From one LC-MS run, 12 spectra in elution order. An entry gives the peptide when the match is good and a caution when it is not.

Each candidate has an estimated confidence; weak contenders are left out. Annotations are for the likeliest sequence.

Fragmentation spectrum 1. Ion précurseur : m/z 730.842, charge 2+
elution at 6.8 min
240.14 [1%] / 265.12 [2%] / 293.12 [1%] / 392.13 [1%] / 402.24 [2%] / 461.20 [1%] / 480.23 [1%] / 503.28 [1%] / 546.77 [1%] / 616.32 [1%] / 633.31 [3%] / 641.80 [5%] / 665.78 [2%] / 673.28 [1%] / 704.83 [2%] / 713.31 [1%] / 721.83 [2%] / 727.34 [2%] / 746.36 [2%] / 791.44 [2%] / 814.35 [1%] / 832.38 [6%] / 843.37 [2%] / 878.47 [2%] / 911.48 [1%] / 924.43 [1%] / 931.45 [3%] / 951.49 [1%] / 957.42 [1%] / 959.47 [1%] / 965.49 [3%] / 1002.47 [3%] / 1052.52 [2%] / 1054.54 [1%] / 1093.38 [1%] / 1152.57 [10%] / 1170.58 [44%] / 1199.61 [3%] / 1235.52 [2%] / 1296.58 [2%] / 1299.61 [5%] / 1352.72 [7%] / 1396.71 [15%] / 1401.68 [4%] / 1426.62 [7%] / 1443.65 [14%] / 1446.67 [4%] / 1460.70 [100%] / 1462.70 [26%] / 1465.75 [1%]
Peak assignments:
- 1199.61: y12
- 965.49: y10
- 721.83: precursor-H2O++
- 878.47: y9
- 1296.58: b13-H2O
- 1052.52: y11
- 791.44: y8
- 392.13: b3-NH3
Sequence: NM[+15.9949]FSSSGTSVSGRK (prob. 90%)

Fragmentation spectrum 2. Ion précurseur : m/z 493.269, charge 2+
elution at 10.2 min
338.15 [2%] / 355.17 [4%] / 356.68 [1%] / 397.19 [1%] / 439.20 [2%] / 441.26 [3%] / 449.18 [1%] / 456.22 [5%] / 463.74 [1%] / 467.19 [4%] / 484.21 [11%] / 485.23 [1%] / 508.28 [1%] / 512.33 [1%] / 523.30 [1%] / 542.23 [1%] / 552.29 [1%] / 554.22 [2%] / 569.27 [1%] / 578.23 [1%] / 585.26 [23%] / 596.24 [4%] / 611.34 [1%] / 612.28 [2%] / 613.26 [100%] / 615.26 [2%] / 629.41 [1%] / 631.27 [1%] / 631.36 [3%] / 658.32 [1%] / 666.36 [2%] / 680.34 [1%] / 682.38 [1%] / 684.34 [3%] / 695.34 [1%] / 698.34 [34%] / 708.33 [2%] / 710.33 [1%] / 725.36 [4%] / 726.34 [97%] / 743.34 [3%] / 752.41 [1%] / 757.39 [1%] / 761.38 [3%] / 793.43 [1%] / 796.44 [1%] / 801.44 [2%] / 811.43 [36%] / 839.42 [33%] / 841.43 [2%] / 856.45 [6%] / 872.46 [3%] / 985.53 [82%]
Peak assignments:
- 613.26: b5
- 726.34: b6
- 985.53: precursor
- 811.43: a7
- 698.34: a6
- 839.42: b7
- 585.26: a5
- 484.21: b4
- 456.22: a4
- 355.17: b3
- 467.19: b4-NH3
- 596.24: b5-NH3
- 631.36: y5
- 708.33: b6-H2O
- 338.15: b3-NH3
Sequence: [-17.0265]-QSREELIK (prob. 98%)

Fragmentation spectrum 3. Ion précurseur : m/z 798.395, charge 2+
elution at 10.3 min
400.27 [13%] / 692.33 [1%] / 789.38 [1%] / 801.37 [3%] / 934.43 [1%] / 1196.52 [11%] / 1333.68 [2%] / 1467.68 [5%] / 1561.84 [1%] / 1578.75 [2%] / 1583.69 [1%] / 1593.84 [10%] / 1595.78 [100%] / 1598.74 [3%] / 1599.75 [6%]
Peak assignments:
- 1595.78: precursor
- 400.27: y3
- 1196.52: b10
- 1333.68: y11
- 789.38: precursor-H2O++
- 934.43: b8-H2O
Sequence: FDAIYRGEEDPRK (prob. 60%)

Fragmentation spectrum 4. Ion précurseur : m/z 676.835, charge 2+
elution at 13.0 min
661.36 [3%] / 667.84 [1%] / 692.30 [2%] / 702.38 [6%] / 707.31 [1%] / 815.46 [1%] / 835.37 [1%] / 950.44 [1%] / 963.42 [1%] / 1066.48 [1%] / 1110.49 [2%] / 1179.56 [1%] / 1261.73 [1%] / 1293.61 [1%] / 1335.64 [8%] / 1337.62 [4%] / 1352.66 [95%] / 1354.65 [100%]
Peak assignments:
- 1352.66: precursor
- 661.36: b5
- 692.30: y5
- 950.44: b7
Sequence: RYLIDC[+57.0215]EVER (prob. 60%)

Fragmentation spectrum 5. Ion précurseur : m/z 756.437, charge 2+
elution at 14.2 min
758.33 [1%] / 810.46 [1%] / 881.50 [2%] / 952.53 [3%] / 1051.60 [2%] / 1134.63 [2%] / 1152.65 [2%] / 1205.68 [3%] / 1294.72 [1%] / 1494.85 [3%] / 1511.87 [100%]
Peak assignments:
- 1511.87: precursor
- 1205.68: b13-H2O
- 952.53: b10
- 1152.65: b12
- 1051.60: b11
- 1134.63: b12-H2O
- 881.50: b9
- 810.46: b8
- 1294.72: b14
Sequence: RGLNLAANAAVTAAAK (prob. 90%)

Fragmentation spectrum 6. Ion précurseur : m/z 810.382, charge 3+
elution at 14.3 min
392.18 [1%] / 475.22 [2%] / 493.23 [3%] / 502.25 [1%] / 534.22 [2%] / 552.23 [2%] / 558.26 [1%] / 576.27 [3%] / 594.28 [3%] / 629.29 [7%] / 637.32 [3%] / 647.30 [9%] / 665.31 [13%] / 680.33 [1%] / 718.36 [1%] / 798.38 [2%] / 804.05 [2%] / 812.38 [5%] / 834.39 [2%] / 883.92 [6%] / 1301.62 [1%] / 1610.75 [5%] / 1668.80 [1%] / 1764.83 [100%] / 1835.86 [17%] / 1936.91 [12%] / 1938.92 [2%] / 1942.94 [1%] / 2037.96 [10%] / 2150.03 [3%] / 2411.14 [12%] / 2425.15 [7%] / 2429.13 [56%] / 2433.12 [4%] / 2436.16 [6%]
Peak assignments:
- 1764.83: y15
- 2429.13: precursor
- 1835.86: y16
- 665.31: b6
- 1936.91: y17
- 2037.96: y18
- 647.30: b6-H2O
- 883.92: b16++
- 1610.75: y13
- 576.27: b5-H2O
- 493.23: b4
- 594.28: b5
- 637.32: a6
- 475.22: b4-H2O
- 834.39: y14++
- 392.18: b3
- 1301.62: y10
Sequence: YDITTAPGPPDQC[+57.0215]RPPQVTC[+57.0215]R (prob. 90%)

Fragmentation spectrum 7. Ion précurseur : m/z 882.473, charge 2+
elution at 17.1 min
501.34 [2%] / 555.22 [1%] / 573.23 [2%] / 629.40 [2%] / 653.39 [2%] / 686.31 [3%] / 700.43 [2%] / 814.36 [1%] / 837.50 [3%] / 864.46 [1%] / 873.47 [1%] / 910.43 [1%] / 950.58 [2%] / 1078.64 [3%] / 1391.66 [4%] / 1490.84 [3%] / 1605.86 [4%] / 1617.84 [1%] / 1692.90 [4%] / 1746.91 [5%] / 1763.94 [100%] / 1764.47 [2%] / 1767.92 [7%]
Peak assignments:
- 1763.94: precursor
- 1605.86: y15
- 1391.66: b14
- 1692.90: y16
- 686.31: b8
- 1490.84: y14
- 1078.64: y9
- 837.50: y7
- 950.58: y8
- 700.43: y6
- 653.39: y11++
- 629.40: y5
- 501.34: y4
- 573.23: b7
- 555.22: b7-H2O
- 1617.84: b16
- 873.47: precursor-H2O++
- 910.43: b10-NH3
- 814.36: b9
Sequence: ASDGGANIQLHAQQLLK (prob. 99%)

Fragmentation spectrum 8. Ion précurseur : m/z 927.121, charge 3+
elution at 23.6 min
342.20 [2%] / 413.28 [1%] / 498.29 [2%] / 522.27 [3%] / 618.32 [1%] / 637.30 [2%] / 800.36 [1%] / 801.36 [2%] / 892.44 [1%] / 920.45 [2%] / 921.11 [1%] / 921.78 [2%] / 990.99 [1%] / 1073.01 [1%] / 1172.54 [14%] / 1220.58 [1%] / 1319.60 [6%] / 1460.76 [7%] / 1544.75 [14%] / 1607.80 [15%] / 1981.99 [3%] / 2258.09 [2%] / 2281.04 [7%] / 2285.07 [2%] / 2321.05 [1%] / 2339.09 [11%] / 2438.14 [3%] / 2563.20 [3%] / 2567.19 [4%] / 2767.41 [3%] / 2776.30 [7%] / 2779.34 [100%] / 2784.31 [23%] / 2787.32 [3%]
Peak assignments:
- 2779.34: precursor
- 1607.80: b14
- 1544.75: y12
- 1172.54: y9
- 2339.09: y19
- 1460.76: b13
- 1319.60: y10
- 2567.19: y21
- 522.27: y4
- 2438.14: y20
- 498.29: b5
- 637.30: y5
- 342.20: b3
- 2258.09: b19
- 618.32: b11++
- 921.11: precursor-H2O+++
- 2321.05: y19-H2O
- 800.36: y6
Sequence: LVEVGPEREPEPQFPFQYDPSYR (prob. 90%)

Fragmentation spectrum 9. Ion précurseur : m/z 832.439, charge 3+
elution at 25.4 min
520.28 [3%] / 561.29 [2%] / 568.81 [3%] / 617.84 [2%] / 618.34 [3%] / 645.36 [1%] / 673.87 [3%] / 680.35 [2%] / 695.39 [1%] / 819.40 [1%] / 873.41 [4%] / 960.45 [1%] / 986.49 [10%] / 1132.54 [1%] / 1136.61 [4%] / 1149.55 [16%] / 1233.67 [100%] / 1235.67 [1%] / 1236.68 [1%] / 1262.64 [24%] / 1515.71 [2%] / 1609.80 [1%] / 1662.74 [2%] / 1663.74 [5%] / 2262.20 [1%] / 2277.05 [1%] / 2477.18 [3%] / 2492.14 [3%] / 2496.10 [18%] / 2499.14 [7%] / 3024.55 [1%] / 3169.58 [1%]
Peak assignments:
- 1233.67: y11
- 1262.64: b11
- 1149.55: b10
- 986.49: b9
- 1136.61: y10
- 873.41: b8
- 520.28: y9++
- 568.81: y10++
- 673.87: y12++
- 680.35: b12++
- 1132.54: b10-NH3
- 645.36: y5
Sequence: RDSSALQDLYIPPPPAEPYIPR (prob. 90%)

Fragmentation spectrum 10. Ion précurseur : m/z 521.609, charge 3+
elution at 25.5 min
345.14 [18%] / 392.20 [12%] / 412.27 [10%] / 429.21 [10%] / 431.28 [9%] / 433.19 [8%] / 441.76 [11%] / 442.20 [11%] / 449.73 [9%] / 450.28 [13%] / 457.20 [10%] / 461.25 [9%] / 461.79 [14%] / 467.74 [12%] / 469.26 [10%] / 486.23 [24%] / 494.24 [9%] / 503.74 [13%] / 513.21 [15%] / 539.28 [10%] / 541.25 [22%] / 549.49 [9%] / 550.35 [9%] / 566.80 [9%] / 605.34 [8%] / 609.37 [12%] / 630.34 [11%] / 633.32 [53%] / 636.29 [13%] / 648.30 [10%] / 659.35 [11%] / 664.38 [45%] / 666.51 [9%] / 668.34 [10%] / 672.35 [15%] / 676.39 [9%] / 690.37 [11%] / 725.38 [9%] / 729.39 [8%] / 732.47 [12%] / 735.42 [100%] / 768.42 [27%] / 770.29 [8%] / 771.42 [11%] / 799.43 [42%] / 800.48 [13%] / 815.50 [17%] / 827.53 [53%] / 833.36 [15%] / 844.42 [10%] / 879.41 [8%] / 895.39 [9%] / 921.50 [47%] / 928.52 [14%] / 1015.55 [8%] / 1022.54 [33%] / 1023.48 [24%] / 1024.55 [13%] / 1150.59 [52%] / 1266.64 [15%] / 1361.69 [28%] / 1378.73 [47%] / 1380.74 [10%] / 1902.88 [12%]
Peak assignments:
- 735.42: y6
- 633.32: y11++
- 1150.59: y10
- 921.50: y7
- 664.38: y5
- 1022.54: y8
- 1361.69: y12-NH3
- 345.14: DGAT internal
- 450.28: y3
- 461.25: y7++
- 566.80: y10-H2O++
- 725.38: y13++
Sequence: LALDGATWADVFKR (prob. 90%)

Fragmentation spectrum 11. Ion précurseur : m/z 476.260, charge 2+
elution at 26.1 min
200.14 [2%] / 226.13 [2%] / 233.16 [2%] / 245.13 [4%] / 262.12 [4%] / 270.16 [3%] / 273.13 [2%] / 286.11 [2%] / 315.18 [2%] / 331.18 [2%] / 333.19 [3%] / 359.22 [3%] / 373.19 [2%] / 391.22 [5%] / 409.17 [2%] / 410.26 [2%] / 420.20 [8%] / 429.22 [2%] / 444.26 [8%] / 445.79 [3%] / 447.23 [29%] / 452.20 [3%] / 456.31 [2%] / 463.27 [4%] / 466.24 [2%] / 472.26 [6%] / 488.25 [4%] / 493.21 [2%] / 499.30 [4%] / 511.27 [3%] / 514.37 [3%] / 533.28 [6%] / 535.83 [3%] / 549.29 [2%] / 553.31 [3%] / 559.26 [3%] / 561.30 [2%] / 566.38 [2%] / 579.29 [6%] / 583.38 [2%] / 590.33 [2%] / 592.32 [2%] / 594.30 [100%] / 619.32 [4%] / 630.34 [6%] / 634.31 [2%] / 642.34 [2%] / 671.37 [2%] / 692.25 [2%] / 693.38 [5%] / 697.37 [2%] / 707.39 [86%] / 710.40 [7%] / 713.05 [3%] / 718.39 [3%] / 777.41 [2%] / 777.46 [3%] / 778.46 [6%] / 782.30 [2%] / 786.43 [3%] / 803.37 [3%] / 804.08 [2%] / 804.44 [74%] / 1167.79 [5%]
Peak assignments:
- 594.30: y5
- 707.39: y6
- 804.44: y7
- 447.23: y4
- 472.26: PLFGG internal
- 619.32: b6
- 245.13: b2
- 333.19: y2
- 315.18: y2-H2O
- 429.22: y4-H2O
- 373.19: y3-NH3
Sequence: FPLFGGWK (prob. 99%)

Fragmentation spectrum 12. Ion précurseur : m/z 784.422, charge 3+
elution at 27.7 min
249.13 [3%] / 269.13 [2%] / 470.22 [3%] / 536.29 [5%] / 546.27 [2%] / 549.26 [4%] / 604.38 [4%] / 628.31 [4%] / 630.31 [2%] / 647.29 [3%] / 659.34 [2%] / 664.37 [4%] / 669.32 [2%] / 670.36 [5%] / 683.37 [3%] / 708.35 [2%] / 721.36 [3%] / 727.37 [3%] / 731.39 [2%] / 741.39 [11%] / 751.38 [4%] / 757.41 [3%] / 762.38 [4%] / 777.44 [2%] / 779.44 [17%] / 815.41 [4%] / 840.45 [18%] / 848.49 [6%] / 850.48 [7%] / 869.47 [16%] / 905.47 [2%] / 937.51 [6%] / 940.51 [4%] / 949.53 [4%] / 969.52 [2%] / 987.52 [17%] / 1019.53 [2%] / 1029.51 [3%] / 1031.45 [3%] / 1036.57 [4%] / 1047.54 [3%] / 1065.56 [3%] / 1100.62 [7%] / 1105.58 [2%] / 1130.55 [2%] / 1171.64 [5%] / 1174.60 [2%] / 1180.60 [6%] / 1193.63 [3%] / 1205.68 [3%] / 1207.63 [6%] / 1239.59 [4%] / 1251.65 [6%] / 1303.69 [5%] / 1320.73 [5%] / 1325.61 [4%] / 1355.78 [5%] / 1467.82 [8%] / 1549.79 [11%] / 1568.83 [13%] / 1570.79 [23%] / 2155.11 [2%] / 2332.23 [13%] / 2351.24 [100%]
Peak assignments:
- 2351.24: precursor
- 840.45: b7
- 779.44: y6
- 987.52: b8
- 741.39: b6
- 850.48: y7
- 1100.62: b9
- 1251.65: y11
- 1180.60: y10
- 937.51: y8
- 1171.64: b10
- 628.31: b5
- 751.38: b13++
- 1065.56: y9
- 969.52: b8-H2O
Sequence: ERNDLIVFLADQSAPYFKPK (prob. 99%)

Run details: Species of origin: Mus musculus. The peptides come from proteins digested with trypsin. Which instrument? timsTOF Pro.